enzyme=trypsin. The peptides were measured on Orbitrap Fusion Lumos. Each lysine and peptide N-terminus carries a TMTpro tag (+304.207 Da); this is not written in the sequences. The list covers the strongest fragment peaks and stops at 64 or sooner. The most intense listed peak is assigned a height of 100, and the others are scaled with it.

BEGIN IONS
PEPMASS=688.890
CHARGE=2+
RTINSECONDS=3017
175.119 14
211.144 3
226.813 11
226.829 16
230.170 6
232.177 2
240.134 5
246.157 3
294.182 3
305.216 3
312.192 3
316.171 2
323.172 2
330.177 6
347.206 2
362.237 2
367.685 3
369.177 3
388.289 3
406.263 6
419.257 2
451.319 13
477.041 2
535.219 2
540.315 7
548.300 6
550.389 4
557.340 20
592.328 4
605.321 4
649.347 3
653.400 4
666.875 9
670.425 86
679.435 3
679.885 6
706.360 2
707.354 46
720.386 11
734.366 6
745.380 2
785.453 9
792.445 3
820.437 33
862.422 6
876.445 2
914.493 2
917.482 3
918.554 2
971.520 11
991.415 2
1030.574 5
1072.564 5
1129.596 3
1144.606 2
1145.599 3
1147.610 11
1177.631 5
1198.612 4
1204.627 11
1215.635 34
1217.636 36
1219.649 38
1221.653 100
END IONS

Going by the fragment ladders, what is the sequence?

Precursor m/z 688.890 at 2+ works out to 1375.765 Da neutral mass.

From the C-terminus, the y series, with water plus one proton (19.018) as its origin:
y1 175.119: +156.101 = R
y2 246.157: +71.038 = A
y3 347.206: +101.049 = T
y5 557.340: +210.134 = a gap, perhaps L/I + P
y6 670.425: +113.085 = L/I
y7 785.453: +115.028 = D
y8 914.493: +129.040 = E
y9 971.520: +57.027 = G
From the end of the y ladder to the whole peptide (MH+): 405.25 = T with the terminal +304.21

The b ions, taken from the N-terminus, build up from a proton (1.007):
b1 406.263: +405.256 = T with the terminal +304.21
b? 592.328: +186.065 = a gap, perhaps W, or A + D, or E + G
b? 707.354: +115.026 = D
b? 820.437: +113.083 = L/I
b? 917.482: +97.045 = P
b? 1030.574: +113.092 = L/I
Subtracting water and the last b ion from MH+: 328.19 = a stretch that the mass alone does not identify

The spectrum is assigned to TGEDIPITAR, calculated mass 1375.763 Da. The steps do not tell L from I, so the letters chosen there are not shown by the ladders.

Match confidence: firm, 99%
Assignments:
* 175.119 = y_1
* 246.157 = y_2
* 294.182 = int PIT-H2O
* 305.216 = tag ion
* 312.192 = int PIT
* 330.177 = y_3-NH3
* 347.206 = y_3
* 406.263 = b_1
* 540.315 = y_5-NH3
* 557.340 = y_5
* 592.328 = b_3
* 653.400 = y_6-NH3
* 670.425 = y_6
* 679.885 = precursor-H2O^2
* 707.354 = b_4
* 785.453 = y_7
* 792.445 = a_5
* 820.437 = b_5
* 914.493 = y_8
* 917.482 = b_6
* 971.520 = y_9
* 1030.574 = b_7